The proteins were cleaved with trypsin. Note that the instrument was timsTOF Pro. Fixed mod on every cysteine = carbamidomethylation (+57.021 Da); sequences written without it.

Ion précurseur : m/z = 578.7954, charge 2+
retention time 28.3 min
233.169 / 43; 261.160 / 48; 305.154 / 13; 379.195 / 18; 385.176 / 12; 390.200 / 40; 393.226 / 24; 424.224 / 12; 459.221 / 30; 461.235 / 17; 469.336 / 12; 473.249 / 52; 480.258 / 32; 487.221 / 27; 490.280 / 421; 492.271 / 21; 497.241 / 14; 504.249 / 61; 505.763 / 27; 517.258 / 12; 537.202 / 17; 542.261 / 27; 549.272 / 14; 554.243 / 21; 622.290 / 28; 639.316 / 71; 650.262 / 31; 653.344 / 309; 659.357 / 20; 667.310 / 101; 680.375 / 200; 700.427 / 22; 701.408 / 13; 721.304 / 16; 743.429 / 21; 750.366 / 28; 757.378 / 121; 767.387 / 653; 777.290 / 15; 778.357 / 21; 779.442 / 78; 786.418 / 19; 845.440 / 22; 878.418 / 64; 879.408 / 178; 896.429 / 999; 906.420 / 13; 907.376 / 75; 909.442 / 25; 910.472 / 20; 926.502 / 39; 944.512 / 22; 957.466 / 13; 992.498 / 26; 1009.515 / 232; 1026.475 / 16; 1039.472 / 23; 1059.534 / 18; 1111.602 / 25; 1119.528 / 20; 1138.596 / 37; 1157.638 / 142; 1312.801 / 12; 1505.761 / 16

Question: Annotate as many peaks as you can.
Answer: [(393.226, "y(3) +AFR"), (490.280, "y(4) +P"), (653.344, "y(5) +Y"), (767.387, "y(6) +N"), (896.429, "y(7) +E"), (1009.515, "y(8) +L"), (261.160, "b(2) +FL"), (390.200, "b(3) +E"), (504.249, "b(4) +N"), (667.310, "b(5) +Y"), (473.249, "y(4)-NH3"), (750.366, "y(6)-NH3"), (878.418, "y(7)-H2O"), (879.408, "y(7)-NH3"), (487.221, "b(4)-NH3"), (233.169, "a(2)"), (639.316, "a(5)")]

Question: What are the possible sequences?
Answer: FLENYPAFR [almost certain, 99%]

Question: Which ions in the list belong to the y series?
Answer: y3, y4, y5, y6, y7 and y8.

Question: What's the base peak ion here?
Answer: The signal at m/z 896.429 is annotated y(7): the last 7 residues (ENYPAFR), charge 1+.